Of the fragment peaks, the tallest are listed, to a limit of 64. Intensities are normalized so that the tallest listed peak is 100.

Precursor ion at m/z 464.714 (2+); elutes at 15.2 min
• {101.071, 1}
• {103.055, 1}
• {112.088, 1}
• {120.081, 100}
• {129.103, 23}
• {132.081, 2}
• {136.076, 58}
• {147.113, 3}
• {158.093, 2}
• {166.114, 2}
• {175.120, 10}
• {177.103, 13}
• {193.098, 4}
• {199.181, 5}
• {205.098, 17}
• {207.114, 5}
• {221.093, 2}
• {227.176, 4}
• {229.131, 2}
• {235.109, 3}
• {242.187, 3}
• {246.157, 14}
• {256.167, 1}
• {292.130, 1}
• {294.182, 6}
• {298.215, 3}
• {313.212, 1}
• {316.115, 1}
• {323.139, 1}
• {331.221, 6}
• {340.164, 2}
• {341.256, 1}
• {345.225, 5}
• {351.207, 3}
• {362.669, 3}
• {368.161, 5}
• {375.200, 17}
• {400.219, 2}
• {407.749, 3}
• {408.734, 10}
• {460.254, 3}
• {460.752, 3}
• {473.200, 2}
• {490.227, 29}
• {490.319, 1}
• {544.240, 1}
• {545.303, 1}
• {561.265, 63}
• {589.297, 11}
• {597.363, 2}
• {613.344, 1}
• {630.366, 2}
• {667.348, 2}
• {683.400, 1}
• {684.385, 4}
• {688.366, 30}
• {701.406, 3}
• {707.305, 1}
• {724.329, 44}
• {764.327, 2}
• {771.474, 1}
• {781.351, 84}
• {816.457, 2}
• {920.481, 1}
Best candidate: FGYADEAR (almost certain, 99%)
PTMs: none
Calculated monoisotopic mass: 927.4086 Da
Matched intensity: 76%
Cleavages seen: 7 of 7
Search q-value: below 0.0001
Protein: Aldehyde:ferredoxin oxidoreductase, tungsten-containing (aor, Q72CV4)
Taxon: Nitratidesulfovibrio vulgaris
Order not shown by the fragments: none
Fragment annotation: [(112.088, "R-NH3 immonium"), (120.081, "F immonium"), (136.076, "Y immonium"), (158.093, "y1-NH3"), (175.120, "y1"), (177.103, "a2"), (193.098, "int. GY-CO"), (205.098, "b2"), (207.114, "int. YA-CO"), (221.093, "int. GY"), (229.131, "y2-NH3"), (235.109, "int. YA"), (246.157, "y2"), (292.130, "int. GYA"), (316.115, "int. ADE"), (340.164, "a3"), (362.669, "y6++"), (368.161, "b3"), (375.200, "y3"), (473.200, "y4-NH3"), (490.227, "y4"), (544.240, "y5-NH3"), (561.265, "y5"), (707.305, "y6-NH3"), (724.329, "y6"), (764.327, "y7-NH3"), (781.351, "y7")]

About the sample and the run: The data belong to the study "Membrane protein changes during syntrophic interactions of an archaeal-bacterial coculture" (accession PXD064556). Organisms in this study: Nitratidesulfovibrio vulgaris str. Hildenborough and Methanococcus maripaludis S2. Sample details: material: whole cells; medium: CCMA medium, anaerobic, 37 °C; time: stationary phase. Digestion: trypsin. Measured on Orbitrap Exploris 480 (HCD).